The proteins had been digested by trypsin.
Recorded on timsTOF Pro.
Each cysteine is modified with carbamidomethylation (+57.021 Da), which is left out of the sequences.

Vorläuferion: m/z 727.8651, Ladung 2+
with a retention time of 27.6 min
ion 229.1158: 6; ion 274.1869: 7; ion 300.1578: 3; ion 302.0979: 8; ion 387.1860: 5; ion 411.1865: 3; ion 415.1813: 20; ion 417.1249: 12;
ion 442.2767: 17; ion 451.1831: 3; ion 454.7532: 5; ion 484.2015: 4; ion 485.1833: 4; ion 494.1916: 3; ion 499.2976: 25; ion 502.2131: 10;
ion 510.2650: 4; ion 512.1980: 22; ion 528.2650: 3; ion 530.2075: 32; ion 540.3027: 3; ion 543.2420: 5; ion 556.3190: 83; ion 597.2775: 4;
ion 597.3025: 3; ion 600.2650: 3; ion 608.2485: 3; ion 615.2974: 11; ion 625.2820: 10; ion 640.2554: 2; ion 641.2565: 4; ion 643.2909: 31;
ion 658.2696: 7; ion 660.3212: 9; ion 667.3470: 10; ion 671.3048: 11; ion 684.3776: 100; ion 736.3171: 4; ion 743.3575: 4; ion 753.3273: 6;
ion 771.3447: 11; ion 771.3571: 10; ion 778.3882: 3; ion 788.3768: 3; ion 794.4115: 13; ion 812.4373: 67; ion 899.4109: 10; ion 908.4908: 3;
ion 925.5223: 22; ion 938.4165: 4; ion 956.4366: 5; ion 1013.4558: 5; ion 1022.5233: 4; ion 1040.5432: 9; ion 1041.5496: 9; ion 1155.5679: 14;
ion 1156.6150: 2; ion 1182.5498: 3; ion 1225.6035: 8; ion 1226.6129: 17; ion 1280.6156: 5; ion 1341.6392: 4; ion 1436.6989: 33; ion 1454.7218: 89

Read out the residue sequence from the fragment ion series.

Precursor record: m/z 727.8651 | charge 2+ | neutral mass 1453.716 Da.

y series, C-terminal end first, starting from the mass of water plus a proton (19.018):
y2 274.1869: +255.1691 = possibly R + V (order not shown)
y4 442.2767: +168.0898 = possibly A + P (order not shown)
y5 499.2976: +57.0209 = G
y6 556.3190: +57.0214 = G
y7 684.3776: +128.0586 = Q
y8 812.4373: +128.0597 = Q
y9 925.5223: +113.0850 = L/I
y10 1040.5432: +115.0209 = D
y11 1155.5679: +115.0247 = D
y12 1226.6129: +71.0450 = A
y13 1341.6392: +115.0263 = D
Gap between the last y ion and the whole peptide (MH+): 113.08 = L/I

The b ladder begins at 1.007 (a proton) and is read from the N-terminus:
b2 229.1158: +228.1085 = possibly D + L/I, or E + V, or M + P (order not shown)
b3 300.1578: +71.0420 = A
b4 415.1813: +115.0235 = D
b5 530.2075: +115.0262 = D
b6 643.2909: +113.0834 = L/I
b7 771.3571: +128.0662 = Q
b8 899.4109: +128.0538 = Q
b9 956.4366: +57.0257 = G
b10 1013.4558: +57.0192 = G
b? 1280.6156: +267.1598 = an unassigned stretch
From the end of the b ladder to the whole peptide (MH+, less water): 156.10 = R

Given the precursor mass, the b ion at 1280.6156 and the y ion at 274.1869 break bonds that are 99.07 apart: V

Partial sequence: LDADDLQQGG[gap 168.0898]VR. L stands for leucine or isoleucine, which have the same mass.

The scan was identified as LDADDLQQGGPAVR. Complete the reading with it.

168.0898: PA, 168.090 by calculation
Its calculated mass is 1453.716 Da, and the precursor gives 1453.716.

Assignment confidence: very high, 99%
Peaks accounted for: 274.1869: y2; 442.2767: y4; 499.2976: y5; 556.3190: y6; 684.3776: y7; 812.4373: y8; 925.5223: y9; 1040.5432: y10; 1155.5679: y11; 1226.6129: y12; 1341.6392: y13; 229.1158: b2; 300.1578: b3; 415.1813: b4; 530.2075: b5; 643.2909: b6; 771.3571: b7; 899.4109: b8; 956.4366: b9; 1013.4558: b10; 1280.6156: b13; 667.3470: y7-NH3; 908.4908: y9-NH3; 454.7532: y9-NH3++; 1022.5233: y10-H2O; 512.1980: b5-H2O; 625.2820: b6-H2O; 938.4165: b9-H2O; 387.1860: a4; 502.2131: a5; 615.2974: a6; 743.3575: a7; 1454.7218: parent; 302.0979: int(DAD); 417.1249: int(DADD); 1041.5496: y10 isotope